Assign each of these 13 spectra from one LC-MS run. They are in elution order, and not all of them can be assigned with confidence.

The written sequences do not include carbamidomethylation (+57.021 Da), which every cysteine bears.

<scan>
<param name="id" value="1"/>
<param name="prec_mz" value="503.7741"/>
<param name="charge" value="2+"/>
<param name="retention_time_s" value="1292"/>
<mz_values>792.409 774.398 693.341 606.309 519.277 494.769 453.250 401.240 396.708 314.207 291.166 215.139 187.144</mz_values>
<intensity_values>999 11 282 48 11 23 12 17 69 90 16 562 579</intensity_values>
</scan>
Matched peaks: y8 792.409; a2 187.144; b2 215.139; y7 693.341; b3 314.207; y8^2+ 396.708; y6 606.309; parent-18^2+ 494.769; b4 401.240; y3 291.166; y9^2+ 453.250; y8-18 774.398; y5 519.277
Putative peptide: TIVSSEVSGK - 99%
Theoretical neutral mass: 1005.5342 Da
Precursor error: -0.6 ppm
Bond coverage: 6 of 9

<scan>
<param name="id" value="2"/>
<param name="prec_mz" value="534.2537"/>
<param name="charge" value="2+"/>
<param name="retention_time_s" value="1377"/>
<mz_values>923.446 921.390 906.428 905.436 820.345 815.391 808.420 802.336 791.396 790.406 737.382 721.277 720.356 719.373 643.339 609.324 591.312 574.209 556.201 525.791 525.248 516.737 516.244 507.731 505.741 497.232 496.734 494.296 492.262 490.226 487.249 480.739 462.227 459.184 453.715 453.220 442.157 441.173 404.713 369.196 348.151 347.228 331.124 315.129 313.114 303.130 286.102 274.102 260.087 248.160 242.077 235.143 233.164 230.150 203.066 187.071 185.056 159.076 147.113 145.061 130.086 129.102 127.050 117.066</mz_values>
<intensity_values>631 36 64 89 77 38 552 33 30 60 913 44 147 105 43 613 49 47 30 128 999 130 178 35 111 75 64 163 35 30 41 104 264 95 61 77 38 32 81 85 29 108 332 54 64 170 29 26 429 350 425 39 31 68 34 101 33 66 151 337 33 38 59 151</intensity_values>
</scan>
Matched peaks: parent-18^2+ 525.248; y6 737.382; y8 923.446; y5 609.324; y7 808.420; b3 260.087; b3-18 242.077; y2 248.160; b2 145.061; b4 331.124; y8^2+ 462.227; a4 303.130; y4 494.296; a2 117.066; y1 147.113; y6-17 720.356; y9^2+ 505.741; y3 347.228; y6-18 719.373; int. DA 187.071; b5 459.184; y8-18 905.436; y6^2+ 369.196; y7^2+ 404.713; y8-18^2+ 453.220; b8 820.345; y9-17^2+ 497.232; y2-18 230.150; int. DA-28 159.076; b4-18 313.114; y8-17 906.428; y9-18^2+ 496.734; y8-17^2+ 453.715; y7-18 790.406; b2-18 127.050; int. DAQ 315.129; y5-18 591.312; b6 574.209; b7 721.277; y1-18 129.102; b5-17 442.157; b9 921.390; int. SD 203.066; b8-18 802.336; int. SD-18 185.056; y1-17 130.086; b5-18 441.173; b6-18 556.201; int. QDFV 490.226; y7-17 791.396; int. SDA 274.102
Putative peptide: GSDAQDFVTK - 99%
Theoretical neutral mass: 1066.4931 Da
Precursor error: -0.2 ppm
Bond coverage: 9 of 9

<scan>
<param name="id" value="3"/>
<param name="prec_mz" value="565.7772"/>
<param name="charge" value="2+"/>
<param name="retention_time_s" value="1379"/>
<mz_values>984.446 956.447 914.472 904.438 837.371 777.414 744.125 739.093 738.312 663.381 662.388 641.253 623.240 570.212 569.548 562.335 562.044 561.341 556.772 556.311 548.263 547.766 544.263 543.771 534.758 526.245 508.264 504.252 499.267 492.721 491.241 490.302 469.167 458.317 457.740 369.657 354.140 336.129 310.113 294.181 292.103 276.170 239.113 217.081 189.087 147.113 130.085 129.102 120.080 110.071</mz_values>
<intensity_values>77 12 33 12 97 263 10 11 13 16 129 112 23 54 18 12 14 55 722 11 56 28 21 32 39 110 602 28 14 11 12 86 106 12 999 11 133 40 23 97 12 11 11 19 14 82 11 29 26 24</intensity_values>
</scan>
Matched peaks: y8^2+ 457.740; parent-18^2+ 556.772; y9^2+ 508.264; y7 777.414; b3 354.140; y6 662.388; b6 641.253; b4 469.167; y2 294.181; b8 837.371; y4 490.302; y1 147.113; b9 984.446; y5 561.341; b5 570.212; b3-18 336.129; y8 914.472; y1-18 129.102; imm(F) 120.080; imm(H) 110.071; b6-18 623.240; b2 217.081; a2 189.087; b7 738.312; a9 956.447; y1-17 130.085; y2-18 276.170; b9^2+ 492.721; b7^2+ 369.657; int. TH 239.113
Putative peptide: DTHDTAPVFK - 99%
Theoretical neutral mass: 1129.5404 Da
Precursor error: -0.5 ppm
Bond coverage: 9 of 9

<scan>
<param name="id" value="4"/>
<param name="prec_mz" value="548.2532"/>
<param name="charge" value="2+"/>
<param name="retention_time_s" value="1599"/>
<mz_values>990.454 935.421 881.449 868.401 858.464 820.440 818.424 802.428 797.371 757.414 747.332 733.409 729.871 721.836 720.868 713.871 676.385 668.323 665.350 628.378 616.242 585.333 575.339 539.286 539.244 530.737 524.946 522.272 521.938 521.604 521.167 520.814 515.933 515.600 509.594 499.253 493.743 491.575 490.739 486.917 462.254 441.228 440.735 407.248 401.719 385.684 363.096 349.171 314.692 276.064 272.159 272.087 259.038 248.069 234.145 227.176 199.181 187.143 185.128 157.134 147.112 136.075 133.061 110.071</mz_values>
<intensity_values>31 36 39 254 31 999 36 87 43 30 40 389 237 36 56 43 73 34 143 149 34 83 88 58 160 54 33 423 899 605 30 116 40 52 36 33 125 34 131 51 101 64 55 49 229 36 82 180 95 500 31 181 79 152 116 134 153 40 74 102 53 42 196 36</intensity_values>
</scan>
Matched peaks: y8 820.440; b2 276.064; y7 733.409; y8-18^2+ 401.719; y3 349.171; parent-18^2+ 539.244; a2 248.069; y9^2+ 490.739; y2 234.145; y4 462.254; y5 575.339; y8-18 802.428; b3 363.096; y6 676.385; y1 147.112; b7 747.332; b6-18 616.242; int. GTL 272.159; b5 521.167
Putative peptide: DCSGTLLDSK - 99%
Theoretical neutral mass: 1094.4914 Da
Precursor error: +0.4 ppm
Bond coverage: 9 of 9

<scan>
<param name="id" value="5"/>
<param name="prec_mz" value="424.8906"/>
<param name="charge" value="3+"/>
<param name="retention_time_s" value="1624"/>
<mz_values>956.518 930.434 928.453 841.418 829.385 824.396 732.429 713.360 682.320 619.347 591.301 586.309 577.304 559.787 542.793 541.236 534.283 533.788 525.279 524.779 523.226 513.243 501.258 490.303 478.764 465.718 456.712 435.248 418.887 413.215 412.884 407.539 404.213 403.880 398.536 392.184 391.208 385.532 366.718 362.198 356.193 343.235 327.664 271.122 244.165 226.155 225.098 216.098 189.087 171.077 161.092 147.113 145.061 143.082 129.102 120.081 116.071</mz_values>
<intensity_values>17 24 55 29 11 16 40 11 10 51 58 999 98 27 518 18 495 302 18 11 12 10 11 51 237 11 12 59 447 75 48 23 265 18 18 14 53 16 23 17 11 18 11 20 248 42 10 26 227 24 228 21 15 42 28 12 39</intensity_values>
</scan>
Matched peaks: y10^2+ 586.309; y9^2+ 542.793; y9-17^2+ 534.283; parent-18^3+ 418.887; y9-18^2+ 533.788; y2 244.165; y8^2+ 478.764; a2 161.092; b2 189.087; y10-18^2+ 577.304; y7^2+ 435.248; y10^3+ 391.208; y5 619.347; y4 490.303; y2-18 226.155; y6 732.429; y1-18 129.102; int. SQ 216.098; b2-18 171.077; b8 930.434; y6^2+ 366.718; y1 147.113; b5^2+ 271.122; b5 541.236; y3 343.235; y8 956.518; y9^3+ 362.198; b7^2+ 392.184; b5-18 523.226; b8-18^2+ 456.712; imm(F) 120.081; b8^2+ 465.718; b6^2+ 327.664; a5 513.243; int. SH 225.098
Putative peptide: TSQSHLEFVPK - 99%
Theoretical neutral mass: 1271.6510 Da
Precursor error: -0.8 ppm
Bond coverage: 10 of 10

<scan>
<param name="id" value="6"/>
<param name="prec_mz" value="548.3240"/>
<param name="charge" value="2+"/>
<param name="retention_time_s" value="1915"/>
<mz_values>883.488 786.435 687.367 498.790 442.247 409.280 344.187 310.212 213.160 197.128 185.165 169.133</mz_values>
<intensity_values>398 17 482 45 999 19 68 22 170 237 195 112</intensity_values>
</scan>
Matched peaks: y9^2+ 442.247; y7 687.367; y9 883.488; int. PV 197.128; a2 185.165; b2 213.160; int. PV-28 169.133; y7^2+ 344.187; y10^2+ 498.790; b3 310.212; b4 409.280; y8 786.435
Putative peptide: VLPVPSEAVGK - 90%
Theoretical neutral mass: 1094.6336 Da
Precursor error: -0.1 ppm
Bond coverage: 4 of 10

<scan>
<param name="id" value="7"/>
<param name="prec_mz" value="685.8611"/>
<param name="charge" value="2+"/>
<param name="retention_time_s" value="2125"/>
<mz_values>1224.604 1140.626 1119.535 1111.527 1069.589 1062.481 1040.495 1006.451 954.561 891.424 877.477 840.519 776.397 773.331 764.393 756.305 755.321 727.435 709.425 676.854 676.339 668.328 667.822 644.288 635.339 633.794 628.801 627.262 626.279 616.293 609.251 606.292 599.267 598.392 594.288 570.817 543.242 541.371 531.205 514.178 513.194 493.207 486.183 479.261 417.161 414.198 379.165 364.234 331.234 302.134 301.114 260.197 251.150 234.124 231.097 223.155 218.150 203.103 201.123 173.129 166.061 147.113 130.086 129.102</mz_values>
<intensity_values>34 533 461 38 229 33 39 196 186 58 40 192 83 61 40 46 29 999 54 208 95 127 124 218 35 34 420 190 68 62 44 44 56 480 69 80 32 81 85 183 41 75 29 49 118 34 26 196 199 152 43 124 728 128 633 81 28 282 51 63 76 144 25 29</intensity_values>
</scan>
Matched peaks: y7 727.435; b2 231.097; y11 1140.626; y6 598.392; a2 203.103; y10 1069.589; b6 644.288; parent-18^2+ 676.854; y3 331.234; y8 840.519; b6-17 627.262; y9 954.561; b5-17 514.178; b3 302.134; y1 147.113; y2 260.197; b4 417.161; b5 531.205; y5 541.371; y11^2+ 570.817; b6-18 626.279; a6 616.293; b7 773.331; y7-18 709.425; b7-17 756.305; int. ADN 301.114; b5-18 513.194; b10 1040.495; b11 1111.527; y12^2+ 635.339; int. ADNI 414.198; b12 1224.604; b7-18 755.321; y1-18 129.102; y1-17 130.086
Putative peptide: TEADNIEGPIALK - 99%
Theoretical neutral mass: 1369.7089 Da
Precursor error: -0.9 ppm
Bond coverage: 11 of 12

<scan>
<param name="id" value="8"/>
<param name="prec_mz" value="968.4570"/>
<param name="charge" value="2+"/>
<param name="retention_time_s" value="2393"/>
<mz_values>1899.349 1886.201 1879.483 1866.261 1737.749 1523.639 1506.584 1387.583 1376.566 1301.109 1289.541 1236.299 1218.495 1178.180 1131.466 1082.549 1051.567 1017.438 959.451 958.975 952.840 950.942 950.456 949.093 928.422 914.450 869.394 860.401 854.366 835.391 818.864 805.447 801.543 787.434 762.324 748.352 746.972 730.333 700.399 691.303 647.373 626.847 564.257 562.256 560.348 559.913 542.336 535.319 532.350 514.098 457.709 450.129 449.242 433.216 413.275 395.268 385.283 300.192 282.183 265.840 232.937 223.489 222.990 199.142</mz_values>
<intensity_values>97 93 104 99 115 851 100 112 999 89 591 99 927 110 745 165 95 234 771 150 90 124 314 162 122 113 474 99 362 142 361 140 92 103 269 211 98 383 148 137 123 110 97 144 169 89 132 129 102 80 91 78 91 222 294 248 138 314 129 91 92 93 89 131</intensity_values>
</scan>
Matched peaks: y12 1376.566; y10 1218.495; y13 1523.639; parent-18^2+ 959.451; y9 1131.466; y11 1289.541; y15^2+ 869.394; y7 854.366; y14^2+ 818.864; b3 300.192; b4 413.275; y13^2+ 762.324; b4-18 395.268; y8 1017.438; y4 433.216; b5 560.348; b10 1082.549; b7-18 700.399; y5 562.256; b8 805.447; a4 385.283; y6 691.303; b5-18 542.336; b2 199.142; b3-18 282.183; b6 647.373; y15 1737.749; b8-18 787.434; a5 532.350; y13-17 1506.584; y15-18^2+ 860.401; int. TIFS 449.242
Putative peptide: VVTIFSASNYYEEGSNR - 99%
Theoretical neutral mass: 1934.9010 Da
Precursor error: -0.8 ppm
Bond coverage: 12 of 16

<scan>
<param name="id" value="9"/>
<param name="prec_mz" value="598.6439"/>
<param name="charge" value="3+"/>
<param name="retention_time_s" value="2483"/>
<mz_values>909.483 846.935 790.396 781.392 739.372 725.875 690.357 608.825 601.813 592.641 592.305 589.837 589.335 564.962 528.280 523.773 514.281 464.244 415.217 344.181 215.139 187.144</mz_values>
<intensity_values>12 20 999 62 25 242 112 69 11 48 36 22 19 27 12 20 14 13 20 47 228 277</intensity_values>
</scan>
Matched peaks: y15^2+ 790.396; a2 187.144; y14^2+ 725.875; b2 215.139; y13^2+ 690.357; y12^2+ 608.825; y15-18^2+ 781.392; parent-18^3+ 592.641; b3 344.181; y6 592.305; y16^3+ 564.962; y7 739.372; b4 415.217; y10^2+ 523.773; y16^2+ 846.935; y4 464.244; b10^2+ 528.280; y9 909.483; b11^2+ 601.813
Putative peptide: TLEAYGIHGLFGASTTR - 99%
Theoretical neutral mass: 1792.9108 Da
Precursor error: -0.5 ppm
Bond coverage: 10 of 16

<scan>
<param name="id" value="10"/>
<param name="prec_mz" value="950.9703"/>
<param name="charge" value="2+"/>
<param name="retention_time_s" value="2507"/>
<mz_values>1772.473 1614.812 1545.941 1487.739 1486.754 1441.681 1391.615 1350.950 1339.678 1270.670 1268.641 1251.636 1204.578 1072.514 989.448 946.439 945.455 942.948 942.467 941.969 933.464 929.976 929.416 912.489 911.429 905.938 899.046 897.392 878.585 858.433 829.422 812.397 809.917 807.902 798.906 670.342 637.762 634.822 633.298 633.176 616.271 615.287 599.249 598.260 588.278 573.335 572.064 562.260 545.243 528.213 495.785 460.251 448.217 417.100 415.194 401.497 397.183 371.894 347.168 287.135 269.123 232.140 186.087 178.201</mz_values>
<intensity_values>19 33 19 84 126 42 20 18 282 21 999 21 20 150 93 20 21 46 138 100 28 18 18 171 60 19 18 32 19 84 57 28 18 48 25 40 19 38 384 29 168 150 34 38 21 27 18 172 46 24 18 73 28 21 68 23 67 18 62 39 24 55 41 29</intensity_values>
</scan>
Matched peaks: y11 1268.641; b6 633.298; y12 1339.678; b5 562.260; y8 912.489; b6-17 616.271; y9 1072.514; b6-18 615.287; parent-17^2+ 942.467; y13 1486.754; parent-18^2+ 941.969; b9 989.448; y15^2+ 858.433; y4 460.251; b4 415.194; b4-18 397.183; y3 347.168; b8 829.422; y2 232.140; y14^2+ 807.902; b13 1441.681; b2 186.087; y12^2+ 670.342; b3 287.135; y11^2+ 634.822; y14 1614.812; int. ATQF 448.217; b8-17 812.397; y5 573.335; y14-18^2+ 798.906; b3-18 269.123
Putative peptide: NATQFAPVCPQNIIDGR - 99%
Theoretical neutral mass: 1899.9261 Da
Precursor error: -0.0 ppm
Bond coverage: 11 of 16

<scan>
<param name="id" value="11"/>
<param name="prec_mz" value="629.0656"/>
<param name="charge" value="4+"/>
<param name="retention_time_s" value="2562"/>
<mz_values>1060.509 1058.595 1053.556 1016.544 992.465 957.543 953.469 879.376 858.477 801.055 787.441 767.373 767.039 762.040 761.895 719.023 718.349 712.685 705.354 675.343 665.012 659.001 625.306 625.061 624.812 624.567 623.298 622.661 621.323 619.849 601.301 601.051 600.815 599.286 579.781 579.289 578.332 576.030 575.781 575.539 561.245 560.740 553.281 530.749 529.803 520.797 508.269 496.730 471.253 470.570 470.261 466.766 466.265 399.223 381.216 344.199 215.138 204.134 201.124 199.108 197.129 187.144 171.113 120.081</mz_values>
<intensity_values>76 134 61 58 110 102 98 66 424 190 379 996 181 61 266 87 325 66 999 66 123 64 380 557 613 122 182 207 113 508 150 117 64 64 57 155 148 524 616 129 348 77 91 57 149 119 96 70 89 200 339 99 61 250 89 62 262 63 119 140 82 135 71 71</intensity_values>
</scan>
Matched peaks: y12^2+ 705.354; parent-17^4+ 624.812; parent-17^4+ 13C 625.061; parent-17^4+ 13C2 625.306; y13^2+ 761.895; b2 215.138; y12^3+ 470.570; y19^3+ 767.039; y10-18^2+ 579.289; a2 187.144; parent-18^4+ 624.567; y2-17 201.124; y13^3+ 508.269; b2-18 197.129; imm(F) 120.081; b3-18 344.199; y10-17^2+ 579.781
Putative peptide: LTFCQNNIIPHTFCEHIGLAK - 60%

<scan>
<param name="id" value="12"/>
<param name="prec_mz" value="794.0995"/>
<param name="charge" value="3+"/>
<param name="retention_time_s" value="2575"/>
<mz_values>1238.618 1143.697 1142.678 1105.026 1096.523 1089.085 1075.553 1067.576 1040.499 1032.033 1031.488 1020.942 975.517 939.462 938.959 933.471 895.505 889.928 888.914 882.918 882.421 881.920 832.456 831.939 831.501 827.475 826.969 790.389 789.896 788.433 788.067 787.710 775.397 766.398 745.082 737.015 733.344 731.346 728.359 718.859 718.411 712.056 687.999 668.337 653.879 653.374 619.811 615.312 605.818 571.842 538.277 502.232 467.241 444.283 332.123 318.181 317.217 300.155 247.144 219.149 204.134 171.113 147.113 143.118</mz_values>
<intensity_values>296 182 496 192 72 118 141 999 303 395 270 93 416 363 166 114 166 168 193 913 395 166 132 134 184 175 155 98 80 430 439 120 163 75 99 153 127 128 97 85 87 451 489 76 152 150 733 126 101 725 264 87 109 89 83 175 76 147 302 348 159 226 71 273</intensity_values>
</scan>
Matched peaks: y19^2+ 1067.576; b10^2+ 619.811; y11^2+ 571.842; y11 1142.678; y19^3+ 712.056; parent-17^3+ 788.433; y17^2+ 975.517; a2 219.149; b2 247.144; b10 1238.618; int. VA-28 143.118; b9^2+ 538.277; int. VA 171.113; y8 831.501; y15^2+ 13C 827.475; b3 318.181; y16^2+ 895.505; b13^2+ 775.397; y2 204.134; y15^2+ 826.969; y12^2+ 13C 653.879; y12^2+ 653.374; b9 1075.553; b14^2+ 831.939; b19^2+ 1089.085; y20^3+ 745.082; b6 728.359; y7 718.411; b12^2+ 718.859; b11^2+ 668.337; y3 317.217; b13-18^2+ 766.398; y1 147.113
Putative peptide: FVAICHPLHYPTILTNSVIGK - 99%
Theoretical neutral mass: 2379.2773 Da
Precursor error: -0.3 ppm
Bond coverage: 15 of 20

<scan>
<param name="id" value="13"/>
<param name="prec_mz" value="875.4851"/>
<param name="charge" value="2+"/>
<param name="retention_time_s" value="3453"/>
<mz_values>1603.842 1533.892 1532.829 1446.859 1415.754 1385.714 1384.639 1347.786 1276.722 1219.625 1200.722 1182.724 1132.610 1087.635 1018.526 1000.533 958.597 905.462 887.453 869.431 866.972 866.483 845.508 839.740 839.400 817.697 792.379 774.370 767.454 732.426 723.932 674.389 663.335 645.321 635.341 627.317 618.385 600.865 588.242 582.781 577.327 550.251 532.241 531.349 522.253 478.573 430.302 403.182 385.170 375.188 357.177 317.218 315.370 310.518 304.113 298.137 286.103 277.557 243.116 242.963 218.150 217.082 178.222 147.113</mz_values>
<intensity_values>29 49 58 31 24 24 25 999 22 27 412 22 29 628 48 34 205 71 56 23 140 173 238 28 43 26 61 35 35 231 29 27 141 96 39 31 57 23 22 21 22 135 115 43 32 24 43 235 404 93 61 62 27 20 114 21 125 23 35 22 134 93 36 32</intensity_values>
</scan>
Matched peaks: y12 1347.786; y10 1087.635; y11 1200.722; b4-18 385.170; y8 845.508; b4 403.182; y7 732.426; y9 958.597; parent-18^2+ 866.483; b6 663.335; parent-17^2+ 866.972; b5 550.251; y2 218.150; b3-18 286.103; b5-18 532.241; b3 304.113; b6-18 645.321; b2 217.082; a4 375.188; b8 905.462; y3 317.218; b7 792.379; b14 1532.829; y6 618.385; b8-18 887.453; y14 1533.892; y4 430.302; y5 531.349; a6 635.341; b7-18 774.370; y14^2+ 767.454; b9-18 1000.533; y1 147.113; a5 522.253; y13 1446.859; y13^2+ 723.932; b15 1603.842; b11 1219.625; b13-18 1415.754; y11^2+ 600.865
Putative peptide: SESVFIELLNSTLVAK - 99%
Theoretical neutral mass: 1748.9560 Da
Precursor error: -0.2 ppm
Bond coverage: 14 of 15

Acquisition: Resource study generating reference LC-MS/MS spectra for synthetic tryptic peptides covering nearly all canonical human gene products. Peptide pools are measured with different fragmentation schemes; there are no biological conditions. Sample details: run type: standard. Fragmentation used: HCD. Origin: chemical peptide synthesis.